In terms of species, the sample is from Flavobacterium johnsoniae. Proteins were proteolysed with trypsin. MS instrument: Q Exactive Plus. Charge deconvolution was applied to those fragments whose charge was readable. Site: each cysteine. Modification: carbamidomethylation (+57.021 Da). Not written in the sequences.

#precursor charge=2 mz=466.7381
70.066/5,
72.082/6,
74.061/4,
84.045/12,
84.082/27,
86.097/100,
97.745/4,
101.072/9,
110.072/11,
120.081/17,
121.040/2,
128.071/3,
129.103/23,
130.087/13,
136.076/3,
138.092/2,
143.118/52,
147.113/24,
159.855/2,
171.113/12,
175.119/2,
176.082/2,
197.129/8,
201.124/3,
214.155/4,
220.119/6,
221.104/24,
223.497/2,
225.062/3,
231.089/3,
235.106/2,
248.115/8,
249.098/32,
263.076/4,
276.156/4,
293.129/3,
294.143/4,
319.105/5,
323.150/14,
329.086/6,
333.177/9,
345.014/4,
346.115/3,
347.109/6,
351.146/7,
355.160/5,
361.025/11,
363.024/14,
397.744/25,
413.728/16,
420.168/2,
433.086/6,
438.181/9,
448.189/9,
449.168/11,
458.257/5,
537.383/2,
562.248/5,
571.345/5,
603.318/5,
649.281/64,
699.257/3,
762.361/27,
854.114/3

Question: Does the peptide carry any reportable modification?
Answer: Negative.

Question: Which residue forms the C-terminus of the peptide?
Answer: K (lysine).

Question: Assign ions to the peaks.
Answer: [(147.113, "y1+"), (276.156, "y2+"), (333.177, "y3+"), (562.248, "y5+"), (649.281, "y6+"), (762.361, "y7+"), (171.113, "b2+"), (129.103, "y1-H2O+"), (130.087, "y1-NH3+"), (143.118, "a2+"), (201.124, "int IS"), (84.045, "imm. E-H2O"), (84.082, "imm. K-NH3"), (86.097, "imm. L/I")]

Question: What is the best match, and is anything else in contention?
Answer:
1. GLISNDGEK (confident)

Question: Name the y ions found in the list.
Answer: y1, y2, y3, y5, y6 and y7.

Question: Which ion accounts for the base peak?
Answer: The signal at m/z 86.097 corresponds to imm. L/I, namely the immonium ion of leucine or isoleucine.